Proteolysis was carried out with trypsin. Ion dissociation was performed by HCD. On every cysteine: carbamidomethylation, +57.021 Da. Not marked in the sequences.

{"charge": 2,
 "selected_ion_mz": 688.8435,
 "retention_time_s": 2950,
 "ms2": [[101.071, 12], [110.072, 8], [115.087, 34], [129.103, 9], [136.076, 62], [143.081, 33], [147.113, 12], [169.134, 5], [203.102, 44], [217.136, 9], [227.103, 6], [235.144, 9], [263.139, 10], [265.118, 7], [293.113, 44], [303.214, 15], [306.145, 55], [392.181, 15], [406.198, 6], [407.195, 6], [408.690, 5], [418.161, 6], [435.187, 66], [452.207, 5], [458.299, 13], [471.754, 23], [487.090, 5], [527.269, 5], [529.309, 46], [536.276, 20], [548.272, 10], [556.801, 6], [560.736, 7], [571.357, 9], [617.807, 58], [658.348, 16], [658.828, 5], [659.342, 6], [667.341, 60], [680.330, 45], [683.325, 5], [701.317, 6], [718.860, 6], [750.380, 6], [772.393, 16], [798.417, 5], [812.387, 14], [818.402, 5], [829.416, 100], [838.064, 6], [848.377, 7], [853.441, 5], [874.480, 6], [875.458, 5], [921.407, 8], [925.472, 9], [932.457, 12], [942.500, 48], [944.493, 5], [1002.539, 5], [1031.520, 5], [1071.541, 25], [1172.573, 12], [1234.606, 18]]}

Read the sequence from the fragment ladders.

Precursor neutral mass is 1375.672 Da (m/z 688.8435, charge state 2+).

y-ion series, C-terminus onward, starting at 19.018 (water plus a proton):
y1 147.113: +128.095 = K
y2 303.214: +156.101 = R
y4 529.309: +226.095 = a gap consistent with E + P
y5 658.348: +129.039 = E
y6 772.393: +114.045 = N
y7 829.416: +57.023 = G
y8 942.500: +113.084 = L/I
y9 1071.541: +129.041 = E
y10 1234.606: +163.065 = Y
End of the y ladder to MH+: 142.07 = maybe A + A

For the b series, read from the N-terminus and start from a proton (1.007):
b(n) 143.081: +142.074 = maybe A + A
b(n) 306.145: +163.064 = Y
b(n) 435.187: +129.042 = E
b(n) 548.272: +113.085 = L/I
b(n) 848.377: +300.105 = a gap consistent with H + Y, or N + W

What the steps support is <gap 142.074>YELGNE<gap 226.095>RK; they leave the rest open. I and L are not distinguished.

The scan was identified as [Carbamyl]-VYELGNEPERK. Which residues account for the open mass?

142.074: [Carbamyl]-V, 142.074 by calculation
226.095: PE, 226.095 by calculation
The peptide's calculated mass is 1375.673 Da.

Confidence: very strong
Ions assigned: 829.42 is y7, 435.19 is b3, 136.08 is imm(Y), 617.81 is y10++, 306.15 is b2, 942.50 is y8, 529.31 is y4, 680.33 is precursor-NH3++, 293.11 is internal YE, 115.09 is a1, 143.08 is b1, 1071.54 is y9, 471.75 is y8++, 536.28 is y9++, 1234.61 is y10, 772.39 is y6, 658.35 is y5, 303.21 is y2, 812.39 is y7-NH3, 147.11 is y1, 548.27 is b4, 129.10 is y1-H2O, 925.47 is y8-NH3, 848.38 is b7, 265.12 is internal YE-CO, 406.20 is internal YEL, 407.20 is a3, 227.10 is internal EP, 527.27 is y9-H2O++